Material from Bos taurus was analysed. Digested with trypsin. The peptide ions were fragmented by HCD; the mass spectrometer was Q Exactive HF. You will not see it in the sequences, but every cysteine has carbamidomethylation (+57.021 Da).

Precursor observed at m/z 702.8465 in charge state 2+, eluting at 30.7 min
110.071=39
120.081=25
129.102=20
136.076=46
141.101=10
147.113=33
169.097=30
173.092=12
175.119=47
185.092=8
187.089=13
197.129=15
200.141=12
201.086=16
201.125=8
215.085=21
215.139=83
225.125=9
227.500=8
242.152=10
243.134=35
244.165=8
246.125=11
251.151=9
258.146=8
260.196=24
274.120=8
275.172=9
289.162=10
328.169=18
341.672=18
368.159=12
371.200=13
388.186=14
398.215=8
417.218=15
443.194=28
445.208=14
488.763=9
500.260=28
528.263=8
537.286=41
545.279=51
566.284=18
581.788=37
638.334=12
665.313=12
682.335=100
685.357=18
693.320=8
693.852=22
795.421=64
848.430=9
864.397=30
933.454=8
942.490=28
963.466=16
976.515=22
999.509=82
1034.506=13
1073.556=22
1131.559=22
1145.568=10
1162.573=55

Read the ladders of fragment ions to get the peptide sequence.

At charge 2+, a precursor m/z of 702.8465 gives a neutral mass of 1403.678 Da.

y-ion ladder, read starting at the C-terminus, from H2O plus a proton (19.018):
y1 175.119: +156.101 = R
y2 289.162: +114.043 = N
y3 417.218: +128.056 = Q
y4 545.279: +128.061 = Q
y5 682.335: +137.056 = H
y6 795.421: +113.086 = L/I
y7 942.490: +147.069 = F
y8 999.509: +57.019 = G
y9 1162.573: +163.064 = Y
From: last y ion; to: whole peptide (MH+); difference: 242.11 = tentatively E + L/I, or N + Q, order unknown

That gives [gap 242.11]YGFLHQQNR; these steps do not settle the rest. L is written for L/I.

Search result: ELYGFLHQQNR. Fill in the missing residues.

The gap of 242.11 is EL, calculated 242.127.
The peptide's calculated mass is 1403.695 Da.

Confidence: 90%
Ion assignments: 110.07 is imm. H | 120.08 is imm. F | 136.08 is imm. Y | 175.12 is y1 | 215.14 is a2 | 225.13 is b2-H2O | 243.13 is b2 | 251.15 is internal LH | 289.16 is y2 | 341.67 is y5²⁺ | 368.16 is internal YGF | 388.19 is b3-H2O | 398.22 is y6²⁺ | 417.22 is y3 | 445.21 is b4-H2O | 500.26 is y8²⁺ | 545.28 is y4 | 581.79 is y9²⁺ | 638.33 is y10²⁺ | 665.31 is y5-NH3 | 682.34 is y5 | 693.85 is prec-H2O²⁺ | 795.42 is y6 | 942.49 is y7 | 999.51 is y8 | 1162.57 is y9